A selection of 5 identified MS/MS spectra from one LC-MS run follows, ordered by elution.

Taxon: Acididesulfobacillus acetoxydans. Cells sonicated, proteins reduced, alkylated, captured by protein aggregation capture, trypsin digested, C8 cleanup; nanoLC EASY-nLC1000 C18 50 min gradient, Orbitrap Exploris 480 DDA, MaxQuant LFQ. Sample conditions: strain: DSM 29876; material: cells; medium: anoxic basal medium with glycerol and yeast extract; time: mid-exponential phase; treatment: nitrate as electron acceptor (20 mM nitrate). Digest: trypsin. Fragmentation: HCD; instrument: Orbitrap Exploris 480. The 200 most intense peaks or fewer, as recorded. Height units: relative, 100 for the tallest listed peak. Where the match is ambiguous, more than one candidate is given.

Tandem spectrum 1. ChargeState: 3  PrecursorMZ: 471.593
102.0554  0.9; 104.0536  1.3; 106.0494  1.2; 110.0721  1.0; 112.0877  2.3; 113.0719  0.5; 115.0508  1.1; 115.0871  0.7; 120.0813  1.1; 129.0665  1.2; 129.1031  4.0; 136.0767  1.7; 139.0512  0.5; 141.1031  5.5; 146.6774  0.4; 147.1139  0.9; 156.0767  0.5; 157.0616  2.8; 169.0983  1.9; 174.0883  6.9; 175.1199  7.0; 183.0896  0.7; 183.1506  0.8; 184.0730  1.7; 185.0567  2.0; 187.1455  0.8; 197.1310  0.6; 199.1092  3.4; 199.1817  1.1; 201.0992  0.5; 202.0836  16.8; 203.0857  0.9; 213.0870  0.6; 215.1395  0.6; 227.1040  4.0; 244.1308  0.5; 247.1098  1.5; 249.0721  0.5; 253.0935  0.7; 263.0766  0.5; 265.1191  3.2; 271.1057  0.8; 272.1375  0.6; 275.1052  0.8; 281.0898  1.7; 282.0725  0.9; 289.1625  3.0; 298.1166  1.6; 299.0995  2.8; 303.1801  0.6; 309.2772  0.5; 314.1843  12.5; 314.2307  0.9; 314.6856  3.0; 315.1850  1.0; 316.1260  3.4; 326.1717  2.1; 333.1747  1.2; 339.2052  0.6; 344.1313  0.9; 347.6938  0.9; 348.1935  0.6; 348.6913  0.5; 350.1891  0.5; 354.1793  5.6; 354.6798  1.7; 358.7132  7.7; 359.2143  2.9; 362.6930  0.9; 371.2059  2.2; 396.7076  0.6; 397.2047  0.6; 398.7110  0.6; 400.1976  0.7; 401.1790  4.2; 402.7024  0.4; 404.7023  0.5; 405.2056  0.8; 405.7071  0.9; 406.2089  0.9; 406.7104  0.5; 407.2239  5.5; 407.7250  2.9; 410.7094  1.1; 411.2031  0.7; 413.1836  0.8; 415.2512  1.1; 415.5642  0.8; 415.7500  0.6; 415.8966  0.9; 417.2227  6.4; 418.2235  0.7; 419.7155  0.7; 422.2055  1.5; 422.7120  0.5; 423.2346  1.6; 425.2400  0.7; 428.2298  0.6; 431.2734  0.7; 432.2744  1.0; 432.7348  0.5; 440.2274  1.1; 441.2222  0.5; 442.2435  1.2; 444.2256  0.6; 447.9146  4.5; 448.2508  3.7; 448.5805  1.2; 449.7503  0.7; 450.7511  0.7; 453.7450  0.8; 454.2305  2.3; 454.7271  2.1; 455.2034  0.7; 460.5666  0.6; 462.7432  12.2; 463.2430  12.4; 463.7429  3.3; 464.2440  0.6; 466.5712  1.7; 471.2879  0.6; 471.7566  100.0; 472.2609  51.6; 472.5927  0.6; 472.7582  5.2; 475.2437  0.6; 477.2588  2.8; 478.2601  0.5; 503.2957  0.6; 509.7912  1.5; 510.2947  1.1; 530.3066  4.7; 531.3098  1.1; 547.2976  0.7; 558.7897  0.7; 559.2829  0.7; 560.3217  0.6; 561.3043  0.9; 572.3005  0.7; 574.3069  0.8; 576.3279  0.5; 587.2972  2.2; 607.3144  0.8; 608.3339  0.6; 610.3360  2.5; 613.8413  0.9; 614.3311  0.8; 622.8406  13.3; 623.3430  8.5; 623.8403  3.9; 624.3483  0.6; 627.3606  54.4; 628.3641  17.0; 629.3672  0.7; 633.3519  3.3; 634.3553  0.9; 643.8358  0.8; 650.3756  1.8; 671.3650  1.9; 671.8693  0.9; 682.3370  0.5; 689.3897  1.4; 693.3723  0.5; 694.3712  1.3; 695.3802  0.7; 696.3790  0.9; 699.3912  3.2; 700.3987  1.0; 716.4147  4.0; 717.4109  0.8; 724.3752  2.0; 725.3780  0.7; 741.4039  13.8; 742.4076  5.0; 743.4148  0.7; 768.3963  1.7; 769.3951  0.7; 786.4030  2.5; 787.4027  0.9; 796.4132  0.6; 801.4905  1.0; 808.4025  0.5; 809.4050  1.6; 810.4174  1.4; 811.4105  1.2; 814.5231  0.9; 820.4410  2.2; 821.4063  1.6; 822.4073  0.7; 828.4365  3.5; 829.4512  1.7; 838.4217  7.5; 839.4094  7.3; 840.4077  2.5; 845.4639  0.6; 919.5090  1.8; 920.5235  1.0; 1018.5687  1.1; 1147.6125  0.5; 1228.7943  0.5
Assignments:
* 102.06 = imm(E)
* 104.05 = imm(M)
* 112.09 = imm(R-NH3)
* 129.10 = y1-H2O
* 141.10 = a2
* 147.11 = y1
* 169.10 = b2
* 415.56 = y10 3+
* 415.90 = y10 3+ 13C
* 447.91 = y11 3+
* 448.25 = y11 3+ 13C
* 509.79 = y8 2+
* 510.29 = y8 2+ 13C
* 561.30 = y4
* 574.31 = y9 2+
* 613.84 = y10-H2O 2+
* 614.33 = y10-NH3 2+
* 622.84 = y10 2+
* 623.34 = y10 2+ 13C
* 623.84 = y10 2+ 13C2
* 671.37 = y11 2+
* 671.87 = y11 2+ 13C
* 689.39 = y5
* 696.38 = a7
* 724.38 = b7
* 725.38 = b7 13C
* 820.44 = y6
* 919.51 = y7
* 1018.57 = y8
* 1147.61 = y9
Interpretation: APPEVVMKEREK
Confidence in the match: 90%
Bond coverage: 9 of 11; Source protein: Valine--tRNA ligase (valS, A0A8S0XA20); Residues: 883-894; Measured neutral mass: 1411.757 Da
Apparently also in the isolation window: NSNPLQNR/2 at m/z 471.74, with y1 175.12, b2 202.08, y2 289.16, b3 316.13, b4 413.18, y3 417.22, y4 530.31, y5 627.36, y6 741.40, y7 828.44

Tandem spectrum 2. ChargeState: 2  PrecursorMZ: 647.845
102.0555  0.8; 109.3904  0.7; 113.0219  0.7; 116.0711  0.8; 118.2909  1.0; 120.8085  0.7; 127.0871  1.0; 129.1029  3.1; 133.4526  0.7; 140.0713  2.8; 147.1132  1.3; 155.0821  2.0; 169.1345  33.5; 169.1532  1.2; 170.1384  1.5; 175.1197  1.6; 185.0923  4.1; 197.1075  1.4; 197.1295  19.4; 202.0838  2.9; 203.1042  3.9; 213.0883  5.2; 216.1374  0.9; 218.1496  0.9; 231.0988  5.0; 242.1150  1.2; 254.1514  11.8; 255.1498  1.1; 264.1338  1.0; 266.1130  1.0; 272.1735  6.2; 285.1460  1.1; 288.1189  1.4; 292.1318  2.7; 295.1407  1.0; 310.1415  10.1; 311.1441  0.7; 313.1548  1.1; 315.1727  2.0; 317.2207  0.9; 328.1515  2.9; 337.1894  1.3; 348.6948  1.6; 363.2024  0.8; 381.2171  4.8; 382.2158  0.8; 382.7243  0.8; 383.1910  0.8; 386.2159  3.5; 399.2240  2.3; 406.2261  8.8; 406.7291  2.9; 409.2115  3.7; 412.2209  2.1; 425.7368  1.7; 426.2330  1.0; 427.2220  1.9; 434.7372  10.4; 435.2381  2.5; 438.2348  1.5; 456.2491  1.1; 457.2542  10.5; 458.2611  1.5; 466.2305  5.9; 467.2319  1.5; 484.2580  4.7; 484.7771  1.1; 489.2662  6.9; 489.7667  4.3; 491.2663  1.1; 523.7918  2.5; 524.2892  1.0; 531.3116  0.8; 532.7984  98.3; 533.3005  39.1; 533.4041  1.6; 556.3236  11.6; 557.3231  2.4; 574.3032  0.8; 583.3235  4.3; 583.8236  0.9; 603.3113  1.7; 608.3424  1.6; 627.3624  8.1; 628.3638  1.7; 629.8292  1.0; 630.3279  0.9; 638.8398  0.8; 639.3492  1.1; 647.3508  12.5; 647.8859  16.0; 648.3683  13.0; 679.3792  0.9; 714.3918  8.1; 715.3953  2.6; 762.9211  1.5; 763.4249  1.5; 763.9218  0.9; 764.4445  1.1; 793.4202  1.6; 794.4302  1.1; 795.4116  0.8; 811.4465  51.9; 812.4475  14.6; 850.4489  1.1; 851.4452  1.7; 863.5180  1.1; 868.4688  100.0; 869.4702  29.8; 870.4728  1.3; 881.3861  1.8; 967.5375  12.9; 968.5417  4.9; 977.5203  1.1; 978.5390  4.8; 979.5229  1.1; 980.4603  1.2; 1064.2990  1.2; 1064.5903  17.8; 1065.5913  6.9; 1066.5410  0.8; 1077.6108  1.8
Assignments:
* 102.06 = a1
* 127.09 = internal GP-CO
* 155.08 = internal GP
* 169.13 = internal PV-CO
* 170.14 = internal PV-CO 13C
* 175.12 = y1
* 185.09 = internal PS
* 197.13 = internal PV
* 203.10 = a2
* 213.09 = b2-H2O
* 231.10 = b2
* 242.12 = internal GPS
* 254.15 = internal PVG
* 255.15 = y2-NH3
* 272.17 = y2
* 310.14 = b3-H2O
* 311.14 = b3-H2O 13C
* 313.15 = internal GPSA
* 328.15 = b3
* 348.69 = y7-H2O 2+
* 386.22 = y3
* 399.22 = a4
* 406.23 = y8 2+
* 406.73 = y8 2+ 13C
* 409.21 = b4-H2O
* 425.74 = y9-H2O 2+
* 427.22 = b4
* 434.74 = y9 2+
* 435.24 = y9 2+ 13C
* 438.23 = internal PVGPS
* 457.25 = y4
* 458.26 = y4 13C
* 466.23 = b5-H2O
* 467.23 = b5-H2O 13C
* 523.79 = y11-H2O 2+
* 524.29 = y11-H2O 2+ 13C
* 532.80 = y11 2+
* 533.30 = y11 2+ 13C
* 556.32 = y5
* 557.32 = y5 13C
* 583.32 = y12 2+
* 583.82 = y12 2+ 13C
* 627.36 = y6
* 628.36 = y6 13C
* 638.84 = prec-H2O 2+
* 714.39 = y7
* 715.40 = y7 13C
* 811.45 = y8
* 812.45 = y8 13C
* 851.45 = y9-NH3
* 868.47 = y9
* 869.47 = y9 13C
* 870.47 = y9 13C2
* 967.54 = y10
* 968.54 = y10 13C
* 1064.59 = y11
* 1065.59 = y11 13C
Interpretation: ETPVGPSAVANPR
Confidence in the match: 99%
Bond coverage: 12 of 12; Source protein: NADH oxidase (DEACI_1308, A0A8S0W3M4); Residues: 116-128; Measured neutral mass: 1293.675 Da
Apparently also in the isolation window: TGRPGPVVVDVAK/2 at m/z 647.88, with y1 147.11, y2 218.15, y3 317.22, b8 764.44, b9 863.52, b10 978.54, b11 1077.61

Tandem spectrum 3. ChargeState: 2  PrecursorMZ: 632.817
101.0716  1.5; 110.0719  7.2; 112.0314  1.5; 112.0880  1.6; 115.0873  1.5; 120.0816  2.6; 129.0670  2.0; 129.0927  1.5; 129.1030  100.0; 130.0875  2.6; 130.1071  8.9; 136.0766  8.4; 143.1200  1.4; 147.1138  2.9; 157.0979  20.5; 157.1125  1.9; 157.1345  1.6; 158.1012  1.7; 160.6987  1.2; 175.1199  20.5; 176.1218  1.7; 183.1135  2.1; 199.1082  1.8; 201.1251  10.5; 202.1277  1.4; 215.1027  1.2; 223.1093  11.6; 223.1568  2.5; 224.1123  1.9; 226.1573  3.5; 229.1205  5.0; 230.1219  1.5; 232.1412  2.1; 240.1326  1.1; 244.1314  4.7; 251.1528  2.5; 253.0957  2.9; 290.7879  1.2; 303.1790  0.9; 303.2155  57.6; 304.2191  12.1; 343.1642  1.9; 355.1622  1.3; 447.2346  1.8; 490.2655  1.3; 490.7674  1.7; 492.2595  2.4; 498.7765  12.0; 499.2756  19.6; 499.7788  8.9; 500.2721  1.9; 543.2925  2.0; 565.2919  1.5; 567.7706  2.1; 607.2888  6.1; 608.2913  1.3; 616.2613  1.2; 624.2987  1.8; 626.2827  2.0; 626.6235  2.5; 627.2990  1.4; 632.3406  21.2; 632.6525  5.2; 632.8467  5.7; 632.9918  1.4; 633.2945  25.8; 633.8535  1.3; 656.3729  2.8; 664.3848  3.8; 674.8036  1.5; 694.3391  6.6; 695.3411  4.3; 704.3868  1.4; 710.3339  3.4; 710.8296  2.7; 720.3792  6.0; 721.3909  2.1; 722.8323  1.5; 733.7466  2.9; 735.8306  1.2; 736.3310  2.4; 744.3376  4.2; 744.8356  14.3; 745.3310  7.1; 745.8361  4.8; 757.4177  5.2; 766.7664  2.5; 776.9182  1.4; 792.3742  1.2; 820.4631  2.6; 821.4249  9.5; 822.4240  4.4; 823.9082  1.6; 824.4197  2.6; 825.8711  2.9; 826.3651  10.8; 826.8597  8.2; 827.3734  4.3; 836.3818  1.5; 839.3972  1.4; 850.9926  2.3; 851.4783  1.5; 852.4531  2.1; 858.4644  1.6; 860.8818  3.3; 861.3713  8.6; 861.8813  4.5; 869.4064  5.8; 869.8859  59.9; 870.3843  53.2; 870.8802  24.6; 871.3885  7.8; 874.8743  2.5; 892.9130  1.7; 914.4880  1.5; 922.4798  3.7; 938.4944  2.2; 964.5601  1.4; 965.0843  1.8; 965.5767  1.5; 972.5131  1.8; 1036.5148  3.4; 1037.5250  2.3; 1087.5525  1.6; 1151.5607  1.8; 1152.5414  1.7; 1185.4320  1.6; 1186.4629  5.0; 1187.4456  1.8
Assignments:
* 112.09 = imm(R-NH3)
* 175.12 = y1
* 176.12 = y1 13C
* 201.13 = a2
* 202.13 = a2 13C
* 229.12 = b2
* 230.12 = b2 13C
* 232.14 = y2
* 343.16 = b3
* 492.26 = y4
* 543.29 = y5-CH4SO
* 567.77 = y10-NH3 2+
* 607.29 = y5
* 608.29 = y5 13C
* 624.30 = prec-NH3 2+
* 656.37 = y6-CH4SO
* 720.38 = y6
* 821.42 = y7
* 822.42 = y7 13C
* 922.48 = y8
* 972.51 = y9-CH4SO
* 1036.51 = y9
* 1037.53 = y9 13C
* 1087.55 = y10-CH4SO
* 1151.56 = y10
Interpretation: LDNTTLDM(ox)LGR
Confidence in the match: 90%
Bond coverage: 9 of 10; Source protein: Chaperonin GroEL (groEL, A0A8S0XW11); Residues: 307-317; Measured neutral mass: 1263.619 Da

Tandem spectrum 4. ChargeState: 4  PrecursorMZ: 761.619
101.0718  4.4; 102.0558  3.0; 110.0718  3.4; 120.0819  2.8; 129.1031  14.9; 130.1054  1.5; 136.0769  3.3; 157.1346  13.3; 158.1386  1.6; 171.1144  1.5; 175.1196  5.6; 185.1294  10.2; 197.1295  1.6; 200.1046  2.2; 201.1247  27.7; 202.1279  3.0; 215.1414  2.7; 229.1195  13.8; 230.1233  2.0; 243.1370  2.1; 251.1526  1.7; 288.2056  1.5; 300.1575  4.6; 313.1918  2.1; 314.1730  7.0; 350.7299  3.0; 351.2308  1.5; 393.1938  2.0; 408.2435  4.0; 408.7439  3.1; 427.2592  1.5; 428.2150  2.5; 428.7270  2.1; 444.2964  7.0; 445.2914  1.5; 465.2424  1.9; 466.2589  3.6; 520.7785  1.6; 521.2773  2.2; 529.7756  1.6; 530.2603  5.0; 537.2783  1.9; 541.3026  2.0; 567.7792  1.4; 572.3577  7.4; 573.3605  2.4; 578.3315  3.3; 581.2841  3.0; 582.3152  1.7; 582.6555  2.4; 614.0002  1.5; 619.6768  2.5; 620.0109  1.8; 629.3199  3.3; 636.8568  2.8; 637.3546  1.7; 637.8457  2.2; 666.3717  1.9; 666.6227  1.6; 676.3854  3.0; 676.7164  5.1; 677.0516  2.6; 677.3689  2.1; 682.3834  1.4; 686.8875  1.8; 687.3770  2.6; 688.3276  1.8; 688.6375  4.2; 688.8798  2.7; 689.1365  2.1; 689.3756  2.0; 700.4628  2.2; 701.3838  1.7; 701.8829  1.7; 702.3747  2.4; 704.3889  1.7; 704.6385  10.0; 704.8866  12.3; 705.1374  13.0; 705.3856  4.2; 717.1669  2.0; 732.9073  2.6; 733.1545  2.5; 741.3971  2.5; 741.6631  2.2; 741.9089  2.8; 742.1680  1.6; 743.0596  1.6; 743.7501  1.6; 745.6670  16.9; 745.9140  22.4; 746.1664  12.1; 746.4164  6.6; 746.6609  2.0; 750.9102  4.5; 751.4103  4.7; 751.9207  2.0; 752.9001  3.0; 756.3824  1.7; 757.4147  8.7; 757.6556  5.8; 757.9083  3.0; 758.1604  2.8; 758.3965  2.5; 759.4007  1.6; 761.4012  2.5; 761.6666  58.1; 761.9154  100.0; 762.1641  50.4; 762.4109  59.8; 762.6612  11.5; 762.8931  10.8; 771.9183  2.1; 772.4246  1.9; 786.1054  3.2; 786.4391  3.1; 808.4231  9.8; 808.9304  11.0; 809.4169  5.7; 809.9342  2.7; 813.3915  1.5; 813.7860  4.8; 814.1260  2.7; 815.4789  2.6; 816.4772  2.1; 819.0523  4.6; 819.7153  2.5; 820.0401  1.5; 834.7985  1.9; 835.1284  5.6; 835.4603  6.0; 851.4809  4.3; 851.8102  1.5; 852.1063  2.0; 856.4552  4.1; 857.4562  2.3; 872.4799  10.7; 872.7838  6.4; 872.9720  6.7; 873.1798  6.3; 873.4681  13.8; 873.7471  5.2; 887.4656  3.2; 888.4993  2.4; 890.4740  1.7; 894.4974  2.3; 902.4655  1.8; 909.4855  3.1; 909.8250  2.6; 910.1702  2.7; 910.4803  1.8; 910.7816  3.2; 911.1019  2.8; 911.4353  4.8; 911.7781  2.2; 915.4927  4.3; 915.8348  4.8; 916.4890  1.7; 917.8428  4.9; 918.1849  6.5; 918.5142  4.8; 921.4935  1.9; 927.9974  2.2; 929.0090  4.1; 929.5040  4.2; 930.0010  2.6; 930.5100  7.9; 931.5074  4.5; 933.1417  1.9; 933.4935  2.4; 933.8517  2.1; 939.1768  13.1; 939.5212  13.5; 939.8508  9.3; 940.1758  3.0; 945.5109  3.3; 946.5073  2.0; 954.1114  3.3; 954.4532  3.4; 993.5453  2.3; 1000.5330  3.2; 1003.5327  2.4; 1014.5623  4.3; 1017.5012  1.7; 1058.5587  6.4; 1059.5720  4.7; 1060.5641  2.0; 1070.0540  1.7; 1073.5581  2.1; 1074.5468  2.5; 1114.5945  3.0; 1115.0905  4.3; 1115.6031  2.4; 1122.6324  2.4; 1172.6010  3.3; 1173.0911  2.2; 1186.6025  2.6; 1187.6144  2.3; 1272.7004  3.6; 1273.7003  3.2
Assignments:
* 102.06 = imm(E)
* 110.07 = imm(H)
* 120.08 = imm(F)
* 136.08 = imm(Y)
* 157.13 = a2
* 158.14 = a2 13C
* 175.12 = y1
* 185.13 = b2
* 314.17 = b3
* 393.19 = y3
* 427.26 = b4
* 428.73 = y7 2+
* 530.26 = y4
* 567.78 = y9 2+
* 629.32 = y5
* 688.33 = y11-NH3 2+
* 856.46 = y7
* 857.46 = y7 13C
* 910.78 = y23 3+
* 939.52 = y8-CH4SO
* 1003.53 = y8
Interpretation: ALELYGIPRDSYSGEEEMFNLVHAM(ox)R
Confidence in the match: 90%
Bond coverage: 10 of 25; Source protein: fructose-bisphosphate aldolase (DEACI_0562, A0A8S0WYF7); Residues: 40-65; Measured neutral mass: 3042.447 Da
Apparently also in the isolation window: DIAQLM(ox)KAEGLIKDVETIQDDKQGVIR/4 at m/z 761.42, with b2 229.12, y2 288.21, b3 300.16, b4 428.22, y4 444.30, b5 541.30, y5 572.36, y7 815.48, b8 887.47, y8 930.51, y9 1058.56, y11 1272.70

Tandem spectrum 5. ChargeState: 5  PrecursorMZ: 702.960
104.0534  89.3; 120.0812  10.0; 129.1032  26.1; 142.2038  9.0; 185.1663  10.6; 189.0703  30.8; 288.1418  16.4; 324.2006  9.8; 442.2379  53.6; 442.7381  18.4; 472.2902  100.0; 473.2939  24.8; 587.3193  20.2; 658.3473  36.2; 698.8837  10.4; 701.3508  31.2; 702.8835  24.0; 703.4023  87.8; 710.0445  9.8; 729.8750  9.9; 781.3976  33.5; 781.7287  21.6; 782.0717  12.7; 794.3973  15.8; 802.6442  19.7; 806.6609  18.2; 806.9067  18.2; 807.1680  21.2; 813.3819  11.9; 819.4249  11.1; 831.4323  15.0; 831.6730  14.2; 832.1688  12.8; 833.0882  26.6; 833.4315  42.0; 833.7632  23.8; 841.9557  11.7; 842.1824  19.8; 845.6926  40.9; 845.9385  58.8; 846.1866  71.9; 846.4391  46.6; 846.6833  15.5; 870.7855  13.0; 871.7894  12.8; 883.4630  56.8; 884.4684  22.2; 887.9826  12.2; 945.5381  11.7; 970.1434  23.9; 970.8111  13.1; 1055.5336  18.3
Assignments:
* 104.05 = imm(M)
* 120.08 = imm(F)
* 189.07 = b2
* 288.14 = b3
* 442.24 = y8 2+
* 442.74 = y8 2+ 13C
* 472.29 = y4
* 473.29 = y4 13C
* 587.32 = y5
* 819.42 = b21 3+
* 883.46 = y8
* 884.47 = y8 13C
* 887.98 = y16 2+
Interpretation: MGVGQYFHKTPDDFIKEVLHIGDPQADPTVR
Confidence in the match: 90%
Bond coverage: 7 of 30; Source protein: Dimethyl sulfoxide reductase DmsA (DEACI_1722, A0A8S0WHC7); Residues: 595-625; Measured neutral mass: 3509.764 Da